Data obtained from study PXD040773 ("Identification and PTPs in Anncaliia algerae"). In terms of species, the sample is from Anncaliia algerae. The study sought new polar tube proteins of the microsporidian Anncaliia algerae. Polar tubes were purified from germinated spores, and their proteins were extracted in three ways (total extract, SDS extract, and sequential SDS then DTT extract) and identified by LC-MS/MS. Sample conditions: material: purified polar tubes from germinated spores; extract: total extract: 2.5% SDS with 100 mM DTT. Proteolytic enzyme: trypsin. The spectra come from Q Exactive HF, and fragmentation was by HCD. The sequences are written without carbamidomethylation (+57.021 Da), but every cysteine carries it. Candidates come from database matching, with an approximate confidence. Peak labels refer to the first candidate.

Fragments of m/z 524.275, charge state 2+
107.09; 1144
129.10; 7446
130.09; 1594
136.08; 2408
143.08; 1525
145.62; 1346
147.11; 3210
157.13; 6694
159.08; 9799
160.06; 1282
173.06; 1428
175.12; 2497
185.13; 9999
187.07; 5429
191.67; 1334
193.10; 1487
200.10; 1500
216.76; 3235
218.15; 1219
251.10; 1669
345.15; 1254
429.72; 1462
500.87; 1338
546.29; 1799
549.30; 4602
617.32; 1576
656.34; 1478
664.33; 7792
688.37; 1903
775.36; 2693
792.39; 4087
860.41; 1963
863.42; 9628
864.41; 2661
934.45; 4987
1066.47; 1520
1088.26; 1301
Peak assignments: 175.12 y_1; 549.30 y_5; 664.33 y_6; 792.39 y_7; 863.42 y_8; 934.45 y_9; 185.13 b_2; 775.36 y_7-NH3; 157.13 a_2; 143.08 internal AA; 200.10 internal AQ
Sequence: IAAQDSSTVR (99%)
Modifications: none
Calculated monoisotopic mass: 1046.5356 Da
Matched intensity: 47%
Bond coverage: 6 of 9
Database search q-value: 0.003
Source protein: Elongation factor 2 (H312_02739, A0A059EXU3)
Species: Anncaliia algerae
Measured neutral mass: 1046.535 Da
Order taken from the database: S6-V9